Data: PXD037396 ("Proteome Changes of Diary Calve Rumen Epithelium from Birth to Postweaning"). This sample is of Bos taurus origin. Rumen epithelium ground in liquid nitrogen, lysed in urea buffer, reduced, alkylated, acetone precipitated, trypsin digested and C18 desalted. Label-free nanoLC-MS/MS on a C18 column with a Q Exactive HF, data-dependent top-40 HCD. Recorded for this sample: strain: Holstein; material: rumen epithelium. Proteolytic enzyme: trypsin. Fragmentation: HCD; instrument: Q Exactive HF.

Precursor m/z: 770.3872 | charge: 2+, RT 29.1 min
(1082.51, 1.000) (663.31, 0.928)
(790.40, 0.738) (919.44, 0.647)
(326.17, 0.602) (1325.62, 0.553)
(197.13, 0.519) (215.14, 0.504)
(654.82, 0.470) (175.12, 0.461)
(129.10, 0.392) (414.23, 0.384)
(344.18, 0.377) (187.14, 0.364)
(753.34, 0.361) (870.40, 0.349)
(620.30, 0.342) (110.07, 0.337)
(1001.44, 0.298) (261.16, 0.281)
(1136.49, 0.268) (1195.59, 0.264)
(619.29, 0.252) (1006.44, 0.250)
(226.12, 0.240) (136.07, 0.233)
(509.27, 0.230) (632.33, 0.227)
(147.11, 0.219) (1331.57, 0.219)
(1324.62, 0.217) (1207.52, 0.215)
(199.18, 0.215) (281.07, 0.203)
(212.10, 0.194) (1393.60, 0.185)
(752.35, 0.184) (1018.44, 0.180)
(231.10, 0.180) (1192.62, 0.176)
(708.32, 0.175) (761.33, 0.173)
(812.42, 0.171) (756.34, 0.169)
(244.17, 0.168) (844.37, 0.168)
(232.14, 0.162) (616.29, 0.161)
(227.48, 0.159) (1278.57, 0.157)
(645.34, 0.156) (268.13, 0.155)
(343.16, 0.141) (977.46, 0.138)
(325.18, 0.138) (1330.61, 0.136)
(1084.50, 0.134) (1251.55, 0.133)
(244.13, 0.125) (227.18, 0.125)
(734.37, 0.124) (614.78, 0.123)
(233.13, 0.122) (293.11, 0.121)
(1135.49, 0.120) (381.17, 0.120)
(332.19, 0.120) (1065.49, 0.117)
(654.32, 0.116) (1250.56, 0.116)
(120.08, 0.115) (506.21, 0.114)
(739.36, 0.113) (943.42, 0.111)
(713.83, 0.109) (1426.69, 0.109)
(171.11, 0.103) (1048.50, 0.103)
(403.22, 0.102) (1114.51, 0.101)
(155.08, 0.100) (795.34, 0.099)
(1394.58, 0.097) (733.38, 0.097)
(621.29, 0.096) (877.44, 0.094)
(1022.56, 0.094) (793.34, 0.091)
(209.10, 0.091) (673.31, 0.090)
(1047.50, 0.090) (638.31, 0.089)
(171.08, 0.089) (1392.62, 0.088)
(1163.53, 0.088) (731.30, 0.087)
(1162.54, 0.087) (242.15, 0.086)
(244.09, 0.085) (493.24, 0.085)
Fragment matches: 175.12 [y1 +R], 506.21 [y4 +C(+57.02)GN], 619.29 [y5 +L], 756.34 [y6 +H], 870.40 [y7 +N], 1001.44 [y8 +M], 1114.51 [y9 +L], 614.78 [y10++ +N], 1325.62 [y11 +P], 663.31 [y11++], 1426.69 [y12 +T], 713.83 [y12++], 215.14 [b2 +IT], 197.13 [b2-H2O], 509.27 [b9-NH3++], 187.14 [a2], 325.18 [int. PNL], 110.07 [immonium H]
Candidates, best first:
  ITPNLMNHLC(+57.02)GNR | fairly high
Molecular formula: C63H106N22O19S2 | Theoretical neutral mass: 1538.7446 Da | Mass error: +9.9 ppm | Explained intensity: 26% | Bond coverage: 10 of 12 | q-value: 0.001 | Protein's organism: Bos taurus | Observed mass: 1538.760 Da
Probably mixed in: ITEIYEGTSEIQR, charge 2, m/z 769.89; its peaks: 344.18 [b3], 733.38 [y6], 790.40 [y7], 919.44 [y8], 1082.51 [y9], 1195.59 [y10], 1324.62 [y11]